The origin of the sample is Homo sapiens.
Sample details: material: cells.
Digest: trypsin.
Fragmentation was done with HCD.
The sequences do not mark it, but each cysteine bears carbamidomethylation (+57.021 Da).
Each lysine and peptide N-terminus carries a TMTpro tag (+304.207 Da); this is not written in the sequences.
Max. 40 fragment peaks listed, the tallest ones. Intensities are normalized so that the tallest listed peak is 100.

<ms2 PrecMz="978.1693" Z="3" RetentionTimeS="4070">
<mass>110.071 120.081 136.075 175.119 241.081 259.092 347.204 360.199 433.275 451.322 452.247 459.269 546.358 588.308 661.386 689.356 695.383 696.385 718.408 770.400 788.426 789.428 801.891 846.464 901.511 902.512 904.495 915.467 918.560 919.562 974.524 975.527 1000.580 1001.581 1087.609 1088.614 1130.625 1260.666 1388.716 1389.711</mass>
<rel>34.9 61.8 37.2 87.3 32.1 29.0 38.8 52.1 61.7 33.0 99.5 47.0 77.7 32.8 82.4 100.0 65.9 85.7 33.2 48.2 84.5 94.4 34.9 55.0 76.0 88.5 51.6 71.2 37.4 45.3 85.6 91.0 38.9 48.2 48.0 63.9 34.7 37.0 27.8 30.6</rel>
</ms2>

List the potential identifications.
GALN[+0.9840]GQGALNSQEEEEVIVTEVGQR [0.99]

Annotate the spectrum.
175.12 y1+
241.08 int. EE-H2O
259.09 int. EE
360.20 y3+
433.28 b2+
459.27 y4+
546.36 b3+
588.31 y5+
661.39 b4+
689.36 y6+
718.41 b5+
788.43 y7+
846.46 b6+
901.51 y8+
974.52 b8+
975.53 b8+ iso1
1000.58 y9+
1001.58 y9+ iso1
1087.61 b9+
1088.61 b9+ iso1

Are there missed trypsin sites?
No, none.

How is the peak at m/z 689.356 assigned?
The peak at m/z 689.356 belongs to y6+, i.e. the last 6 residues (TEVGQR), charge 1+.

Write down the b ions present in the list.
b2, b3, b4, b5, b6, b8 and b9.